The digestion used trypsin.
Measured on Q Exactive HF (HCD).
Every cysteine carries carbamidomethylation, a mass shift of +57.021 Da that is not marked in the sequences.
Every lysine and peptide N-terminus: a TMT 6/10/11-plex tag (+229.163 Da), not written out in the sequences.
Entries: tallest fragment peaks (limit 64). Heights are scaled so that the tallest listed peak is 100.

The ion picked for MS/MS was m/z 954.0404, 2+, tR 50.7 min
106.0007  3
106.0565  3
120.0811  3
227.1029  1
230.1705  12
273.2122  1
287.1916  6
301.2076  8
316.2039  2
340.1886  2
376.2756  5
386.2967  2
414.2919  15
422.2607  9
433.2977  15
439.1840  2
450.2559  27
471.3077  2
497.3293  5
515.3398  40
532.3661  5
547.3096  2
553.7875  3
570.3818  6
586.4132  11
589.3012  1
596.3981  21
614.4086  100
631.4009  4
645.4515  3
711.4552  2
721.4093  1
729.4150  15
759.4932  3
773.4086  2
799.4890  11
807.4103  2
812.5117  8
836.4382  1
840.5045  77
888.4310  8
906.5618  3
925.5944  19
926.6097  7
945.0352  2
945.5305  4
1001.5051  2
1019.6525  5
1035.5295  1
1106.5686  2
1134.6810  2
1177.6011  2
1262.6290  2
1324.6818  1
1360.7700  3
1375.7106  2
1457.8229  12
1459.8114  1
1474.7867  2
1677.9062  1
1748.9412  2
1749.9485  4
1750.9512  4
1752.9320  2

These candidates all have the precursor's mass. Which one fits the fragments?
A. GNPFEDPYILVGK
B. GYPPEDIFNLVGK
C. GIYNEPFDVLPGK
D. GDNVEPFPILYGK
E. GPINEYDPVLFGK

GYPPEDIFNLVGK, listed as B.

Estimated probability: 99%
Assigned peaks: [(515.34, "y3-17"), (450.26, "b2"), (433.30, "y2"), (729.42, "y11^2"), (1457.82, "y11"), (230.17, "tag ion"), (422.26, "a2"), (888.43, "b6"), (287.19, "b1"), (1019.65, "y7"), (532.37, "y3"), (376.28, "y1"), (945.53, "precursor-17^2"), (1360.77, "y10"), (906.56, "y6"), (759.49, "y5"), (645.45, "y4"), (120.08, "imm. F"), (773.41, "b5"), (1375.71, "b10"), (547.31, "b3"), (1474.79, "b11"), (1262.63, "b9"), (439.18, "int. PPED"), (945.04, "precursor-18^2"), (1134.68, "y8")]